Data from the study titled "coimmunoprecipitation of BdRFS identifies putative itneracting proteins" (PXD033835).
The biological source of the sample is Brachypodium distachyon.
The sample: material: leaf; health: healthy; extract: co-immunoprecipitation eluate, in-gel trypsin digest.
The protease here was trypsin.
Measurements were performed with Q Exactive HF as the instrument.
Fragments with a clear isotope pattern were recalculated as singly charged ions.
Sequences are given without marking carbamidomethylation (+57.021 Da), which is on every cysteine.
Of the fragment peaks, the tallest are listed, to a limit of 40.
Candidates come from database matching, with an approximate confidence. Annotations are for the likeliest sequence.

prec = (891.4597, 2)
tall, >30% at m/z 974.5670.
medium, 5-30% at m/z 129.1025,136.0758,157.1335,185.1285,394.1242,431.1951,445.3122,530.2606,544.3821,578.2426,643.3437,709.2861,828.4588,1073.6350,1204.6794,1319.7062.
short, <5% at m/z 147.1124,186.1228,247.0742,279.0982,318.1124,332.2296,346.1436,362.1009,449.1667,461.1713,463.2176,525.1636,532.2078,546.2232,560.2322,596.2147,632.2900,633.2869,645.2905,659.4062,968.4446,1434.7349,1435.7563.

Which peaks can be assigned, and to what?
147.11,y1+
332.23,y3+
445.31,y4+
544.38,y5+
659.41,y6+
974.57,y9+
1073.64,y10+
1204.68,y11+
1319.71,y12+
1434.73,y13+
185.13,b2+
463.22,b4+
578.24,b5+
709.29,b6+
129.10,y1-H2O+
560.23,b5-H2O+
157.13,a2+
186.12,GK internal
247.07,DM internal
279.10,YD internal
346.14,DMV internal
362.10,DDM internal
394.12,YDD internal
431.20,PAFD internal
461.17,DDMV internal
525.16,YDDM internal
530.26,PAFDV internal
643.34,PAFDVL internal
136.08,immonium Y

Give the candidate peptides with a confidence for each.
ALYDDMVPAFDVLGKK
Confidence: 0.99